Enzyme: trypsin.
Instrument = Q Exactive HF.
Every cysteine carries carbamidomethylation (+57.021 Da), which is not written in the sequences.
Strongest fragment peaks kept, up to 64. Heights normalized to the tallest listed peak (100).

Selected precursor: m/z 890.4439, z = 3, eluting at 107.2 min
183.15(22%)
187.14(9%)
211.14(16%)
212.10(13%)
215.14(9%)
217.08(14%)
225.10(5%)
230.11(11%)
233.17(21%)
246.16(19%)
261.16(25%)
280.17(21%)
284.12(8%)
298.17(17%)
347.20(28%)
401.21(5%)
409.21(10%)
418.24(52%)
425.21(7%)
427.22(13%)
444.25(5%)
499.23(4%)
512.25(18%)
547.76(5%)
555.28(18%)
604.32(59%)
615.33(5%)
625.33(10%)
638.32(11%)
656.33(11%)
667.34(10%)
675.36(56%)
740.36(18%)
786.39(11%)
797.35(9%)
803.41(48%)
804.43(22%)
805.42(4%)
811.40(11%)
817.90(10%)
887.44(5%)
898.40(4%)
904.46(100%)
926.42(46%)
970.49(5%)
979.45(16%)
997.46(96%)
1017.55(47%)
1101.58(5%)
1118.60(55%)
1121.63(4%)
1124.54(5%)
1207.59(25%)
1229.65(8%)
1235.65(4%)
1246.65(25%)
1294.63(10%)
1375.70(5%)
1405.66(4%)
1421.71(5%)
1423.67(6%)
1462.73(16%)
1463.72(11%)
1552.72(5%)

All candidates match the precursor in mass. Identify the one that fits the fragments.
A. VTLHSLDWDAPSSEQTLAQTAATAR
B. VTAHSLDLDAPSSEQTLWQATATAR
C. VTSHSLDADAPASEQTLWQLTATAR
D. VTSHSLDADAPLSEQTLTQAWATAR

(D)
Match counts for b and y ions: 3 for A, 12 for B, 12 for C and 24 for D.

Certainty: 0.99
Assignments: PL-CO internal (183.15); TL-CO internal (187.14); PL internal (211.14); QT-H2O internal (212.10); TL internal (215.14); SE internal (217.08); SH internal (225.10); QT internal (230.11); y2 (246.16); PLS-H2O internal (280.17); DAP internal (284.12); PLS internal (298.17); y3 (347.20); y4-NH3 (401.21); y4 (418.24); b4 (425.21); PLSE internal (427.22); QTLT internal (444.25); b10²⁺ (499.23); b5 (512.25); b11²⁺ (547.76); PLSEQ internal (555.28); y5 (604.32); b6 (625.33); PLSEQT internal (656.33); y6 (675.36); b7 (740.36); y7-NH3 (786.39); y7 (803.41); b8 (811.40); b16-H2O²⁺ (817.90); y8-NH3 (887.44); y8 (904.46); b9 (926.42); b10-H2O (979.45); b10 (997.46); y9 (1017.55); y10-NH3 (1101.58); y10 (1118.60); b12 (1207.59); y11 (1246.65); b13 (1294.63); y12 (1375.70); b14-H2O (1405.66); b14 (1423.67); y13 (1462.73)